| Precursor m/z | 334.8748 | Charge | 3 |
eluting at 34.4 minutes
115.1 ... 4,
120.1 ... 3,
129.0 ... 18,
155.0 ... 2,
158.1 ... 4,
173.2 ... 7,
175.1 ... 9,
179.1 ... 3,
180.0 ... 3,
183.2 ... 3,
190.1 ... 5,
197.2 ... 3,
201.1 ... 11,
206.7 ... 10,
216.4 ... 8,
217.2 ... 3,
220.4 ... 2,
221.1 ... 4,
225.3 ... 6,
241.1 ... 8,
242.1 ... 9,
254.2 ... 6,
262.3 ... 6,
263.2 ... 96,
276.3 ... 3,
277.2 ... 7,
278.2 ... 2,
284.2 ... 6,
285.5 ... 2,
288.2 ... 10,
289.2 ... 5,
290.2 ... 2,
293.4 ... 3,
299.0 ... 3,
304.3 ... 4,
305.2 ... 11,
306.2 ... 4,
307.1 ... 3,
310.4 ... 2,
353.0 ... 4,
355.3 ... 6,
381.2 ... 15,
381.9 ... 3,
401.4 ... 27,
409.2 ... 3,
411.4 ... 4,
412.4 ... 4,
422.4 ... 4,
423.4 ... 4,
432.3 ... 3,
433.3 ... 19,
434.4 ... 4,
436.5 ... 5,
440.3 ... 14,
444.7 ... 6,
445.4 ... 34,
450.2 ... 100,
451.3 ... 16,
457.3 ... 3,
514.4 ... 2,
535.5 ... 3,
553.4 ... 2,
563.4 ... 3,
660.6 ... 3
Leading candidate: LKTPIQFR - 99%
Chemical formula: C47H79N13O11
Monoisotopic mass: 1001.6022 Da
Share of listed intensity explained: 40%
Bonds covered: 5 of 7
Measured neutral mass: 1001.603 Da
Identified fragments:
- 175.1: y1
- 450.2: y3
- 563.4: y4
- 381.2: y6(2+)
- 445.4: y7(2+)
- 242.1: b2
- 440.3: b4
- 553.4: b5
- 305.2: y2-NH3
- 433.3: y3-NH3
- 120.1: imm F
- 434.4: y3-NH3 M+1
- 451.3: y3 M+1

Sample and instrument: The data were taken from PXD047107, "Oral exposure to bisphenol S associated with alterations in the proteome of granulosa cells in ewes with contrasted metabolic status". Species of origin: Ovis aries. Sample conditions: strain: Ile-de-France; material: granulosa cells from preovulatory follicles; fraction: gel band 1. The proteins were cleaved with trypsin. Acquisition was done on LTQ Orbitrap Velos. Expect fragment mass errors of up to 0.5 m/z.